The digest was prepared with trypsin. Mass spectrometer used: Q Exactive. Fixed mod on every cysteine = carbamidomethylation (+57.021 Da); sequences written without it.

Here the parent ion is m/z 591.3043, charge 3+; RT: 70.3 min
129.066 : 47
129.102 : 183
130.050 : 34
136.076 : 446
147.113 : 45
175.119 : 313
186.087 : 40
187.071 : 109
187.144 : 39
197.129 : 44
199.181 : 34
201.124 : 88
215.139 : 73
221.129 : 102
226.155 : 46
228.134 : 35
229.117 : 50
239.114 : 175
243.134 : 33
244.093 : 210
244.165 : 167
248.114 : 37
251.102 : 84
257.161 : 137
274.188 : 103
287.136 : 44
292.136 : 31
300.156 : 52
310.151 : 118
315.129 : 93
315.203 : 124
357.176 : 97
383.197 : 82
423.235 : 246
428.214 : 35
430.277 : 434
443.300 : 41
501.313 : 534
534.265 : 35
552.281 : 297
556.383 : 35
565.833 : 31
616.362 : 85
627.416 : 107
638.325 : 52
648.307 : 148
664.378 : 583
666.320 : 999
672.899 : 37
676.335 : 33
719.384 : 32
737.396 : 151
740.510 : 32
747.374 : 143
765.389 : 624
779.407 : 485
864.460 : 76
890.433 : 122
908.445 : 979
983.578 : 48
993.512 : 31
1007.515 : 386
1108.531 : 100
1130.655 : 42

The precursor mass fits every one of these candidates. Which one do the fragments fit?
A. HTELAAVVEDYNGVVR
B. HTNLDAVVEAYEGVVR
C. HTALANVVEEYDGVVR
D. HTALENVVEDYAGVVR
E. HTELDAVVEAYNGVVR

D. The counts of b and y ions that match are 5 for A, 4 for B, 6 for C, 18 for D and 4 for E.

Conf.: very strong, 99%
Assigned peaks: 666.32 is b6, 908.45 is y8, 765.39 is b7, 664.38 is y6, 501.31 is y5, 779.41 is y7, 136.08 is Imm-Y, 430.28 is y4, 1007.52 is y9, 175.12 is y1, 552.28 is b5, 423.24 is b4, 244.09 is EN internal, 239.11 is b2, 737.40 is a7, 648.31 is b6-H2O, 747.37 is b7-H2O, 257.16 is y2-NH3, 890.43 is y8-H2O, 310.15 is b3, 274.19 is y2, 1108.53 is b10, 357.18 is LEN internal, 201.12 is VE-CO internal, 383.20 is b7 2+, 864.46 is b8, 215.14 is LE-CO internal, 638.33 is a6, 229.12 is VE internal, 228.13 is AGV internal, 534.27 is b5-H2O, 243.13 is LE internal, 292.14 is b3-H2O, 993.51 is b9
Probably mixed in: AGGEILTFDQLALKAPK (3+, m/z 591.34): 129.07 is b2, 147.11 is y1, 186.09 is b3, 244.17 is y2, 315.13 is b4, 315.20 is y3, 428.21 is b5, 443.30 is y4, 556.38 is y5, 627.42 is y6, 1130.66 is y10